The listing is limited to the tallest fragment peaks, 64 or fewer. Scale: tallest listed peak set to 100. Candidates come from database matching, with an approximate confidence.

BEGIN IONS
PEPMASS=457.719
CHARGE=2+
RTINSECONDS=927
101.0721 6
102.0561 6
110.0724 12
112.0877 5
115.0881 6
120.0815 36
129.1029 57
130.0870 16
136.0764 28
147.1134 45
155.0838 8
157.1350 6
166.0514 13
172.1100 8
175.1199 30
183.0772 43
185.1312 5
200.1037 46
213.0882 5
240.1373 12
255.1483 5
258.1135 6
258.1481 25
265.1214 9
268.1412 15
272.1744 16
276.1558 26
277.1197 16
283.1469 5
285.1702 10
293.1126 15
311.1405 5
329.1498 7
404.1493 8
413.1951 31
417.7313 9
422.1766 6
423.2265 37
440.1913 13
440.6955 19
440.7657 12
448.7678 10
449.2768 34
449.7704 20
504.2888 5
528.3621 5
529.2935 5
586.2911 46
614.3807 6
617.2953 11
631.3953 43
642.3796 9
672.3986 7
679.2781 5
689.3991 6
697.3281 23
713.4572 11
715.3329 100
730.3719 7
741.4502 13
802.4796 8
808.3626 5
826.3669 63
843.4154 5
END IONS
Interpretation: AQEYFEK - confident
Formula: C42H59N9O14 | Monoisotopic mass: 913.4181 Da
Fragment matches:
- 715.3329: y5
- 826.3669: y6-17
- 129.1029: y1-18
- 200.1037: b2
- 586.2911: y4
- 147.1134: y1
- 183.0772: b2-17
- 423.2265: y3
- 120.0815: imm(F)
- 413.1951: y6-18^2
- 136.0764: imm(Y)
- 276.1558: y2
- 258.1481: y2-18
- 697.3281: y5-18
- 130.0870: y1-17
- 277.1197: int. FE
- 293.1126: int. EY
- 265.1214: int. EY-28
- 172.1100: a2
- 329.1498: b3
- 102.0561: imm(E)
- 101.0721: imm(Q)
- 311.1405: b3-18

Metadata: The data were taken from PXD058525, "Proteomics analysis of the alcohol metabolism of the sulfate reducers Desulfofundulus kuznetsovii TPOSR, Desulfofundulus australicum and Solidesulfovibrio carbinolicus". Digested with trypsin. The instrument in this experiment was Orbitrap Exploris 480; ions were fragmented by HCD.